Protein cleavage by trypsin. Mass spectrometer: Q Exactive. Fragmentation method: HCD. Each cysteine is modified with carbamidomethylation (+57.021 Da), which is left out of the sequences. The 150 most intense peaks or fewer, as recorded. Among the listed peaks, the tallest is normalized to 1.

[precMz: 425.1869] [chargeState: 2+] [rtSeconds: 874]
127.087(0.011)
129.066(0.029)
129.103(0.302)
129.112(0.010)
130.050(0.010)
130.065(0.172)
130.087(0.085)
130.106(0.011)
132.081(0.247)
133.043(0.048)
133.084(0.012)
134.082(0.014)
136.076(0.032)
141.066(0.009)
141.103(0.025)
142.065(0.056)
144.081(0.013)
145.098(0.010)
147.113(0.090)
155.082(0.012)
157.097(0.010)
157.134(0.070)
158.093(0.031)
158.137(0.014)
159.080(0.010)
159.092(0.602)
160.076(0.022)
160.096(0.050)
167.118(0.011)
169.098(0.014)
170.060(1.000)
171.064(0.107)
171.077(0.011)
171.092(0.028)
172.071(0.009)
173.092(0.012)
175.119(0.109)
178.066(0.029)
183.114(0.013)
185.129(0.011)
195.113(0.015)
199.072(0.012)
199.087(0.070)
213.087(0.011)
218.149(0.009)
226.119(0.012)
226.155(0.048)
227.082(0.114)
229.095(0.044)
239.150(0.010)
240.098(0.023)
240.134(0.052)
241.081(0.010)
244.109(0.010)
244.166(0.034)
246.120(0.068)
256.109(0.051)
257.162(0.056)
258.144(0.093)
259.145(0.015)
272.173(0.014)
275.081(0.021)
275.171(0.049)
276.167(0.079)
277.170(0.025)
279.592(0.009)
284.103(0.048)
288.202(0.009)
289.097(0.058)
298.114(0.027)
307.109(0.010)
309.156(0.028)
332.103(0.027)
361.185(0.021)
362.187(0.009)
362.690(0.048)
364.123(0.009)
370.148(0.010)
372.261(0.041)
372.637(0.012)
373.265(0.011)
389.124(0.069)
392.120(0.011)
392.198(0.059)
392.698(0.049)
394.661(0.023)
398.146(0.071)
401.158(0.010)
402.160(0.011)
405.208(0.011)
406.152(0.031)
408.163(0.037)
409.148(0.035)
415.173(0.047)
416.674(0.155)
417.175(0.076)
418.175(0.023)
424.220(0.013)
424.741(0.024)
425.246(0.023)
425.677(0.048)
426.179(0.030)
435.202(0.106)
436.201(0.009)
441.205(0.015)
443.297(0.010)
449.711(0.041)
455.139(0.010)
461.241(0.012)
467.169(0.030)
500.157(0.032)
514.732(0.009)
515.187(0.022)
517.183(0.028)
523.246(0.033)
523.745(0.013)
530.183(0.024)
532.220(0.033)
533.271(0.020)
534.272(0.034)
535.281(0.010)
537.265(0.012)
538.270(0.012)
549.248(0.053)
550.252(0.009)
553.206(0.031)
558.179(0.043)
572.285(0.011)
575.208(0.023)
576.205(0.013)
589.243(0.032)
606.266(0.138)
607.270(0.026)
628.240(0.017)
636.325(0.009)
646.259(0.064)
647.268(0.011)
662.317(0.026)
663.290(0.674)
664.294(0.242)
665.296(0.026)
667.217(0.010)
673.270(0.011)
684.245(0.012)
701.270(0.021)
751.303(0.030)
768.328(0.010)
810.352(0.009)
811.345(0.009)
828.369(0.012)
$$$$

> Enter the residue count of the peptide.
The peptide has 7 residues.

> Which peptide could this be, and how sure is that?
WGGNCQK (0.99)

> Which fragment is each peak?
y6: 663.290
immonium W: 159.092
y1-H2O: 129.103
y6 iso1: 664.294
parent-NH3++: 416.674
y5: 606.266
y3: 435.202
y2-NH3: 258.144
y1: 147.113
y1-NH3: 130.087
parent-NH3++ iso1: 417.175
b4-NH3: 398.146
GGNC internal: 389.124
y6-NH3: 646.259
y2-H2O: 257.162
y4: 549.248
immonium W iso1: 160.096
y2: 275.171
immonium C(cam): 133.043
b4: 415.173
GGN internal: 229.095
b5-NH3: 558.179
y4-NH3: 532.220
y5-NH3: 589.243
GNC internal: 332.103
y5 iso1: 607.270
y6 iso2: 665.296
b5: 575.208
y2-NH3 iso1: 259.145
y6-NH3 iso1: 647.268
b2: 244.109
y4 iso1: 550.252

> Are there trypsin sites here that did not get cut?
None present.